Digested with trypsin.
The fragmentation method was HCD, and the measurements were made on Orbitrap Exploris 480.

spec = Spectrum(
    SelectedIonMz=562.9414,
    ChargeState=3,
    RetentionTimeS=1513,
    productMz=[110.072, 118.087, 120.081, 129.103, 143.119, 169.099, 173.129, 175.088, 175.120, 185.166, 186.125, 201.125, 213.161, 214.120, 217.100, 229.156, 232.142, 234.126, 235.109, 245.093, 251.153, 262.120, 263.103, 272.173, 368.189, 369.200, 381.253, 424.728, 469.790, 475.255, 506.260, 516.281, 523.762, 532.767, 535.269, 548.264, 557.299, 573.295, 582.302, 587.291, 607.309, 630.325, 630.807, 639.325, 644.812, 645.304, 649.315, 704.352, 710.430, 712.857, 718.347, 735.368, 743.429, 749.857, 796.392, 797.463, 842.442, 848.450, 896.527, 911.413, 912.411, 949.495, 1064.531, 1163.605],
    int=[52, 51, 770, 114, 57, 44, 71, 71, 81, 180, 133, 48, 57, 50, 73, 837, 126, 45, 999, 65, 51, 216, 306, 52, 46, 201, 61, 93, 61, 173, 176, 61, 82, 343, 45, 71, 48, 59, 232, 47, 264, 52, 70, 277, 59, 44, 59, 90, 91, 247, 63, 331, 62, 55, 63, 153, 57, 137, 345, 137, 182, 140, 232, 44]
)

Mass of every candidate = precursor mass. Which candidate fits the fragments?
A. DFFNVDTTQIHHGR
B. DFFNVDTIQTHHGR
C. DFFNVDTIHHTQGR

Which one? B, DFFNVDTIQTHHGR.

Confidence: confident
Assignments: y1 = 175.120, y2 = 232.142, y3 = 369.200, y4 = 506.260, y5 = 607.309, y6 = 735.368, y6^2+ = 368.189, y7 = 848.450, y7^2+ = 424.728, y8 = 949.495, y8^2+ = 475.255, y9 = 1064.531, y9^2+ = 532.767, y10 = 1163.605, y10^2+ = 582.302, y11^2+ = 639.325, y12^2+ = 712.857, b2 = 263.103, y6-NH3 = 718.347, y9-H2O^2+ = 523.762, y10-H2O^2+ = 573.295, y11-H2O^2+ = 630.325, y11-NH3^2+ = 630.807, y12-NH3^2+ = 704.352, b2-H2O = 245.093, a2 = 235.109, int NV-CO = 186.125, int NV = 214.120, int FN-CO = 234.126, int FN = 262.120, imm. H = 110.072, imm. F = 120.081